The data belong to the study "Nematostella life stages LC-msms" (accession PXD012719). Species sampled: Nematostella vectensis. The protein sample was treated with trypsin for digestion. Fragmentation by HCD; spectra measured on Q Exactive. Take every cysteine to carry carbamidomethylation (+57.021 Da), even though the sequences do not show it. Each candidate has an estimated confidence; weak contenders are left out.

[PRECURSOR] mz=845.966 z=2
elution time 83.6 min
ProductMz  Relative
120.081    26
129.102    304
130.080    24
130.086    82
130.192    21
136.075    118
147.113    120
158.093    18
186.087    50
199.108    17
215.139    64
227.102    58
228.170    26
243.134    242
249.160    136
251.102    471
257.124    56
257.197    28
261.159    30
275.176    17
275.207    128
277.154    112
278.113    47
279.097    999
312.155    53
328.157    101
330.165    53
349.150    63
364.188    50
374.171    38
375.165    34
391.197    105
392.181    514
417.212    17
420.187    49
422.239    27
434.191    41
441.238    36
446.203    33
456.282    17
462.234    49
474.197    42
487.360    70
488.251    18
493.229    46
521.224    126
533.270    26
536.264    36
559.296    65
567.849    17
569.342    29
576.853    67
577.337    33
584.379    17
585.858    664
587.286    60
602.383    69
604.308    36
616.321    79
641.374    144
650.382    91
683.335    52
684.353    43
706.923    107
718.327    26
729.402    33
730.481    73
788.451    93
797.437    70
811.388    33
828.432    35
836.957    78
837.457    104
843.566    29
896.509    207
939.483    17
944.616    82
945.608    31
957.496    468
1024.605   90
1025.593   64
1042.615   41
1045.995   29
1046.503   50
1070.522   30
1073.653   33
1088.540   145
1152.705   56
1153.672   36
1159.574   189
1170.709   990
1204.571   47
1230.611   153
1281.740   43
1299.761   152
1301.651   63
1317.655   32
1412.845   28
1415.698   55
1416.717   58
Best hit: DYLEPETIKDLVKK
P(correct): 99%
Not ruled out: none
Modified residues: none; Formula: C77H127N17O25; Intensity explained: 68%; Bonds covered: 13 of 13; From protein: Histidine kinase/HSP90-like ATPase domain-containing protein (NEMVEDRAFT_v1g181671, A7RT97); Species: Nematostella vectensis; Neutral mass: 1689.917 Da; Order taken from the database: none
Peak labels: 129.102 (y1-H2O), 130.086 (y1-NH3), 136.075 (imm Y), 147.113 (y1), 199.108 (internal EP-CO), 215.139 (internal TI), 227.102 (internal EP), 228.170 (internal VK), 243.134 (internal LE), 249.160 (internal YL-CO), 251.102 (a2), 257.197 (y2-H2O), 275.207 (y2), 277.154 (internal YL), 279.097 (b2), 364.188 (a3), 374.171 (b3-H2O), 392.181 (b3), 456.282 (internal KDLV), 487.360 (y4), 493.229 (a4), 521.224 (b4), 576.853 (y10-H2O^2), 584.379 (y5-H2O), 585.858 (y10^2), 602.383 (y5), 641.374 (y11-H2O^2), 650.382 (y11^2), 684.353 (internal PETIKD), 706.923 (y12^2), 730.481 (y6), 788.451 (y13^2), 836.957 (parent-H2O^2), 837.457 (parent-NH3^2), 843.566 (y7), 944.616 (y8), 1073.653 (y9), 1152.705 (y10-H2O), 1153.672 (y10-NH3), 1170.709 (y10), 1204.571 (b10), 1281.740 (y11-H2O), 1299.761 (y11), 1317.655 (b11), 1412.845 (y12), 1416.717 (b12)